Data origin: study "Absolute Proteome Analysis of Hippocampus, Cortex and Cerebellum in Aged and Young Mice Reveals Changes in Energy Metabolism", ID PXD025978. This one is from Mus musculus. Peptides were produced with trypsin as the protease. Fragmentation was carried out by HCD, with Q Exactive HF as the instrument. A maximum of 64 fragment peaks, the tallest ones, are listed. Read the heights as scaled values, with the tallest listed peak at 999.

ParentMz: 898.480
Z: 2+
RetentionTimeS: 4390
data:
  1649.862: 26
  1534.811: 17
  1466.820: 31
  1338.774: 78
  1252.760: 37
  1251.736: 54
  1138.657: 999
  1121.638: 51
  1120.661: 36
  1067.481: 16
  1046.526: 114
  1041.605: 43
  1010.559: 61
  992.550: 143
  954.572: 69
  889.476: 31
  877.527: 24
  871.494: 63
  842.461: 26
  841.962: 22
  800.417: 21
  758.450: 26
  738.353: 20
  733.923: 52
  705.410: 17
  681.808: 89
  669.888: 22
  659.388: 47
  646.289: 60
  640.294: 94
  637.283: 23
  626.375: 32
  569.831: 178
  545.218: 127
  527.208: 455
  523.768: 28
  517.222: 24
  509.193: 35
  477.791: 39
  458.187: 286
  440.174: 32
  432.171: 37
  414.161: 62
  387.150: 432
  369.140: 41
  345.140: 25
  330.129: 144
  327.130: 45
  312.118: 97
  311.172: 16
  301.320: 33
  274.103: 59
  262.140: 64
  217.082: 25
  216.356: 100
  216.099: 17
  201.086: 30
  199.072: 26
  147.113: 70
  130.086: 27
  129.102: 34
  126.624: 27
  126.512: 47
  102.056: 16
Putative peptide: [+42.0106]-ASEGASIPSPVVRQIDK
Confidence in the match: very strong
Elemental formula: C77H130N22O27
Calculated monoisotopic mass: 1794.9476 Da
Backbone bonds with an ion: 13 of 16
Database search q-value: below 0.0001
Measured neutral mass: 1794.945 Da
Order not fixed by the main ion series: P10-V11, R13-I15
Peak annotations: 102.056 (Imm-E); 129.102 (y1-H2O); 130.086 (y1-NH3); 147.113 (y1); 199.072 (SE-H2O internal); 201.086 (b2); 216.099 (GAS internal); 217.082 (SE internal); 262.140 (y2); 274.103 (SEG internal); 312.118 (b3-H2O); 330.129 (b3); 345.140 (SEGA internal); 369.140 (b4-H2O); 387.150 (b4); 440.174 (b5-H2O); 458.187 (b5); 477.791 (y8++); 517.222 (a6); 527.208 (b6-H2O); 545.218 (b6); 569.831 (y10++); 626.375 (y11++); 640.294 (b7-H2O); 659.388 (y5); 669.888 (y12++); 705.410 (y13++); 733.923 (y14++); 758.450 (y6); 841.962 (y16++); 842.461 (y16++ M+1); 889.476 (prec-H2O++); 954.572 (y8); 1041.605 (y9); 1121.638 (y10-NH3); 1138.657 (y10); 1251.736 (y11); 1338.774 (y12); 1466.820 (y14); 1534.811 (b15); 1649.862 (b16)